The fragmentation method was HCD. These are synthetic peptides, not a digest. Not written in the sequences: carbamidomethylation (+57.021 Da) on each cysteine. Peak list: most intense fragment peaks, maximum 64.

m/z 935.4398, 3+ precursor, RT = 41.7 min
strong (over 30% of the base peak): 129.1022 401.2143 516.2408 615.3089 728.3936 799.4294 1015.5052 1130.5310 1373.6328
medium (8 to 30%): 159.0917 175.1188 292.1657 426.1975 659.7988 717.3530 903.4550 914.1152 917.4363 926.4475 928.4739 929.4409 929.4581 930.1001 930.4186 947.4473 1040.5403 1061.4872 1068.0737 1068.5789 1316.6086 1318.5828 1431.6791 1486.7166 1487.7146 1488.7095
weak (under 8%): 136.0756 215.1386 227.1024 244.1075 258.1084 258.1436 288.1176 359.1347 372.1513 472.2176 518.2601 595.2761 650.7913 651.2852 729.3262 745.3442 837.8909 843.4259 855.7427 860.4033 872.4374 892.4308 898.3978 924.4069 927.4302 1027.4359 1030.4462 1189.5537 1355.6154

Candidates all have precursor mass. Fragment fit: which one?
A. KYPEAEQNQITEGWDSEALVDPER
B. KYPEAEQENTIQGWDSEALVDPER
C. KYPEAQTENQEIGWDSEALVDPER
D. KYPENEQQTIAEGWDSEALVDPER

Result: C, KYPEAQTENQEIGWDSEALVDPER. b and y ions with a match: 16 for A, 16 for B, 24 for C and 16 for D.

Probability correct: 99%
Ion assignments: y3 (401.2143); y4 (516.2408); y12 (1373.6328); y10 (1130.5310); y9 (1015.5052); y5 (615.3089); y7 (799.4294); y6 (728.3936); b11 (1318.5828); b2 (292.1657); immonium W (159.0917); b11²⁺ (659.7988); b12 (1431.6791); y13 13C2 (1488.7095); y1 (175.1188); b9 (1061.4872); y11 (1316.6086); y16²⁺ (929.4409); y8 (928.4739); b8-NH3 (930.4186); b6 (717.3530); b8 (947.4473); y13 13C (1487.7146); y13 (1486.7166); internal-PEAQ (426.1975); b10²⁺ (595.2761); b4 (518.2601); internal-GW (244.1075); internal-IGWD (472.2176); immonium Y (136.0756); b11-NH3²⁺ (651.2852); internal-ENQ (372.1513); internal-GWD (359.1347); b10 (1189.5537); y12-H2O (1355.6154); internal-PE (227.1024); b14²⁺ (837.8909); internal-SEA (288.1176); b11-H2O²⁺ (650.7913); internal-QE (258.1084); b18-NH3²⁺ (1030.4462)